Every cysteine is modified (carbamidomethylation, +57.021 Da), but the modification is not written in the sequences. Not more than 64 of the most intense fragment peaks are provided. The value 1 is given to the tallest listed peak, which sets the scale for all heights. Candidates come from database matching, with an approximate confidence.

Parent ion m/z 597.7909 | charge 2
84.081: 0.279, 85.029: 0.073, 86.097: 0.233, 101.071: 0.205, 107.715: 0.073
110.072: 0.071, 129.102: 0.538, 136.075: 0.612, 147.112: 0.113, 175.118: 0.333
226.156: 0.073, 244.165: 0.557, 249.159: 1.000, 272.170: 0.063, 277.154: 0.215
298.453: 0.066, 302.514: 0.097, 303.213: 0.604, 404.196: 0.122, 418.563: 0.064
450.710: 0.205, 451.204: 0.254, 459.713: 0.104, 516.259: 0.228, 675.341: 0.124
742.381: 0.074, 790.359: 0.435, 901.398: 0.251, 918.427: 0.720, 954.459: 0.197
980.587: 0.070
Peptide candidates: {"YIQDQEDKR": "99%"}
PTMs: none
Theoretical neutral mass: 1193.5677 Da
Precursor error: -0.3 ppm
Explained intensity: 72%
Bond coverage: 6 of 8
Peak assignments:
  249.159 a2
  918.427 y7
  136.075 Y immonium
  303.213 y2
  790.359 y6
  175.118 y1
  84.081 K-NH3 immonium
  451.204 y7-NH3 2+
  901.398 y7-NH3
  86.097 L/I immonium
  516.259 y8 2+
  277.154 b2
  101.071 Q immonium
  450.710 y7-H2O 2+
  675.341 y5
  459.713 y7 2+

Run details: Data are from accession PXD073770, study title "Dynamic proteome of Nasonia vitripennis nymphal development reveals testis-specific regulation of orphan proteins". Organism(s): Nasonia vitripennis. For digestion, trypsin was used. Data acquired on Q Exactive HF.